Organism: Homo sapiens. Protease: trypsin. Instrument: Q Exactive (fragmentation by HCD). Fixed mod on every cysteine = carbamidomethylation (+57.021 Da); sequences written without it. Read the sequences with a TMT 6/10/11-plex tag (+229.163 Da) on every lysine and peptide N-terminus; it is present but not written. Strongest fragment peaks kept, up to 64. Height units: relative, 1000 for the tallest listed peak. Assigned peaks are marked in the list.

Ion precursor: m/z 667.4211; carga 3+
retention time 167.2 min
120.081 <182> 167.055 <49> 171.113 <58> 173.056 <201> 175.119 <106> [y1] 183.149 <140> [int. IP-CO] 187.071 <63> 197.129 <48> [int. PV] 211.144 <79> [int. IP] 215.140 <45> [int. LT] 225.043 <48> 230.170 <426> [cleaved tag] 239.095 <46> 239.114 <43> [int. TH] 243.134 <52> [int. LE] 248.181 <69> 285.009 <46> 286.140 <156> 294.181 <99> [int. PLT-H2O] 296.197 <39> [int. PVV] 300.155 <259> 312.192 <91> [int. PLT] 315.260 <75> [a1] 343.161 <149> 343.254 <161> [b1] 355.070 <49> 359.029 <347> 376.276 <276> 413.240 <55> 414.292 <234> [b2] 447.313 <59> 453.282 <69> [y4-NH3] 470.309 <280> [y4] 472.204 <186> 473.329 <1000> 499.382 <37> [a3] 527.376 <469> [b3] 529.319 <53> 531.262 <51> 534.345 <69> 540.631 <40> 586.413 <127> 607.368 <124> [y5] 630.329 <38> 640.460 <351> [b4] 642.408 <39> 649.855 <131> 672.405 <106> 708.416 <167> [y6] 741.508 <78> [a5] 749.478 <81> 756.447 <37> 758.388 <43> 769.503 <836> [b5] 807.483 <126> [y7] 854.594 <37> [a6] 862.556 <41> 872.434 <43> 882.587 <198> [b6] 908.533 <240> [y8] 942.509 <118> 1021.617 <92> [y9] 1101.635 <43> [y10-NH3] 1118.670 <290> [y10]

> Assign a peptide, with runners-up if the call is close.
IALLEIPLTVTHPVVR
Probability: 0.99

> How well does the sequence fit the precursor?
Calculated m/z 667.4205 implies an error of +0.9 ppm.

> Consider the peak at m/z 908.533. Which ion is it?
For m/z 908.533, the assignment is y8: the last 8 residues (TVTHPVVR), charge 1+.

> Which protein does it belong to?
Alpha-2-macroglobulin (A2M, P01023), residues 1107 to 1122.